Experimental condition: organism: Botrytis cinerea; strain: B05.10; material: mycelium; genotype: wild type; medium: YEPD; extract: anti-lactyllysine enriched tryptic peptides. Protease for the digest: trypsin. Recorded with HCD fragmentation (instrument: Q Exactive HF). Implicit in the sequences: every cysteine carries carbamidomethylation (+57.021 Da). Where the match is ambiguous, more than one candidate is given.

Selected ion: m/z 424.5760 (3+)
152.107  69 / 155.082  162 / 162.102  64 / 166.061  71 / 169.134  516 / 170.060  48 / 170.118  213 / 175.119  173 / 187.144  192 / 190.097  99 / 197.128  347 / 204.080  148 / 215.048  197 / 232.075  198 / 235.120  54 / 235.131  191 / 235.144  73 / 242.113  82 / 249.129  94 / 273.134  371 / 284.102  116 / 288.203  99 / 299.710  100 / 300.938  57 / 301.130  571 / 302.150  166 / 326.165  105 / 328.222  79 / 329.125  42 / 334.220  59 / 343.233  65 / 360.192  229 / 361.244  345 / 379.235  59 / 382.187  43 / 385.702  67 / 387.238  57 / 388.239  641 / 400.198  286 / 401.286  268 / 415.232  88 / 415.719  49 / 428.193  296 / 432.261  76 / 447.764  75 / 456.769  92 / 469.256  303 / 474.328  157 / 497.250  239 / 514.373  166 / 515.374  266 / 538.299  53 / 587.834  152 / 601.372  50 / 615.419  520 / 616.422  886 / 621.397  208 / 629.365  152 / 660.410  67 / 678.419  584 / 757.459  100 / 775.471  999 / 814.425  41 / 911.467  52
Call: PVYHPGFLK[+86.0368]K (confidence 85%)
PTMs: hydroxyisobutyrylation on K9
Calculated mass: 1270.7074 Da
Intensity explained: 47%
Bond coverage: 8 of 9
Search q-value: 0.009
Precursor neutral mass: 1270.706 Da
Residues whose order the peaks leave open: K9-K10
Fragment matches:
- 169.134: a2
- 197.128: b2
- 249.129: b4++
- 302.150: internal PGF
- 326.165: b6++
- 343.233: y2-H2O
- 360.192: b3
- 361.244: y2
- 388.239: y6++
- 400.198: internal VYH
- 415.232: internal PGFL
- 456.769: y7++
- 469.256: a4
- 474.328: y3
- 497.250: b4
- 538.299: y8++
- 587.834: y9++
- 621.397: y4
- 629.365: internal PGFLK[+86.0368]
- 678.419: y5
- 775.471: y6